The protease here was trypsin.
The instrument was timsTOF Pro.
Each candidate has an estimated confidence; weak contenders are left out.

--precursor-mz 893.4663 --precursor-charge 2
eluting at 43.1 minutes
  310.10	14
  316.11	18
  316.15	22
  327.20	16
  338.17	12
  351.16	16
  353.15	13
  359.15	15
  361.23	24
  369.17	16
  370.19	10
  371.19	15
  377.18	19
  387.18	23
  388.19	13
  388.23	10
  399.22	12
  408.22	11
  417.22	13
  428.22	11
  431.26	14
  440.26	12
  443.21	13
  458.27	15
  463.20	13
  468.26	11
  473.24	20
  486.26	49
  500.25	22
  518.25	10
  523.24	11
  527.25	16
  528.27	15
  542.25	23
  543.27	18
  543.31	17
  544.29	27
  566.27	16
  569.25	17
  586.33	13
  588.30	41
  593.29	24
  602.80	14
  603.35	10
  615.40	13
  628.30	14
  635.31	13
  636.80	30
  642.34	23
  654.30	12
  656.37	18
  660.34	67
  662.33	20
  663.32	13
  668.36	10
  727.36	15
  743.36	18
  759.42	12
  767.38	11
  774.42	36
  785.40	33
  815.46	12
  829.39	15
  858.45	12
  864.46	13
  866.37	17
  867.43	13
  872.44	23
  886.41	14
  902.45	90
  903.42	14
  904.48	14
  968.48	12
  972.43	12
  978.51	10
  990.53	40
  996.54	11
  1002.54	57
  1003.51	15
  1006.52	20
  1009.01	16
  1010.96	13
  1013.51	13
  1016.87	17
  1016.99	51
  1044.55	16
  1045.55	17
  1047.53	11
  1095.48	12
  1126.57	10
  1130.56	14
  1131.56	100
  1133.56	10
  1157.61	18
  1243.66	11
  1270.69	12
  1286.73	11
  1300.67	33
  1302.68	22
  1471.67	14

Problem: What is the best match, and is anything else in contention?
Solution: ALSDVGLEVELAAEDVR
Reliability: high, 99%

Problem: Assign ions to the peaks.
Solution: 902.45 y8; 660.34 y6; 486.26 b5; 1300.67 y12; 785.40 b8; 387.18 b4; 316.15 internal-LSD; 500.25 y4-18; 316.11 internal-AED; 543.27 b6; 369.17 b4-18; 359.15 internal-SDVG; 1130.56 y10; 443.21 y8-17^2+; 1013.51 b10; 767.38 b8-18; 1243.66 y11; 518.25 y4

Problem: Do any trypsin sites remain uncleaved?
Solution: None present.

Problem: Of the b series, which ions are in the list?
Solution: b4, b5, b6, b8 and b10.

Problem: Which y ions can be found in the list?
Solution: y4, y6, y8, y10, y11 and y12.

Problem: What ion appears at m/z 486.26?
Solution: The ion b5 gives the peak at m/z 486.26; it corresponds to the first 5 residues (ALSDV), charge 1+.